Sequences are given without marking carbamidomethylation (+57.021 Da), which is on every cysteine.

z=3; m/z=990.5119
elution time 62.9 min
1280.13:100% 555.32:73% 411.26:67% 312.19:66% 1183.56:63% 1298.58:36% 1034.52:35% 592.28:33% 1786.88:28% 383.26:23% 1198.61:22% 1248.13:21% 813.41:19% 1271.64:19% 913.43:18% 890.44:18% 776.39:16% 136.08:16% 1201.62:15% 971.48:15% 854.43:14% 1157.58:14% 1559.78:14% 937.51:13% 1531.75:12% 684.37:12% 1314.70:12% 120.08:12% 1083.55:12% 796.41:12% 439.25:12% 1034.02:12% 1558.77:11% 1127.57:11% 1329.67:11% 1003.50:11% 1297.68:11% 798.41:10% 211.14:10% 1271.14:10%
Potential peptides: {"TPIVPVEDLPYTLSM(ox)VATIDSQHGIEK": "90%"}
Modifications: oxidation on M15; Elemental formula: C132H213N31O44S; Calculated monoisotopic mass: 2968.5103 Da; Mass error: +1.2 ppm; Bonds covered: 9 of 26; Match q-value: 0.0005; Protein match: von Willebrand factor A domain-containing protein 5A (VWA5A, O00534); Residues: 168-194; Protein's organism: Homo sapiens; Observed mass: 2968.514 Da; Stretches of unproven order: T1-I3, P5-L9, P10-L13, S14-M15, T18-I19, S21-K27
Identified fragments: 798.41 is y7 | 913.43 is y8 +D | 1127.57 is y10 +TI | 1198.61 is y11 +A | 1297.68 is y12 +V | 1531.75 is y14 +SM(ox) | 1003.50 is y18 2+ | 1280.13 is y23 2+ | 1329.67 is y24 2+ +V | 312.19 is b3 +TPI | 411.26 is b4 +V | 1248.13 is y23-CH4SO 2+ | 1271.14 is y23-H2O 2+ | 383.26 is a4 | 211.14 is internal PI | 136.08 is imm. Y | 1271.64 is y23-H2O 2+ iso1

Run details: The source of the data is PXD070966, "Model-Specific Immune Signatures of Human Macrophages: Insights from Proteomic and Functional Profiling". Taxonomy: Homo sapiens. Recorded for this sample: material: PBMC-derived macrophages; treatment: IFN-gamma; dose: 10 ng/mL; time: 48 h; medium: RPMI-1640 with 5% human serum and M-CSF. Digest: trypsin. These are HCD spectra acquired on Orbitrap Exploris 480.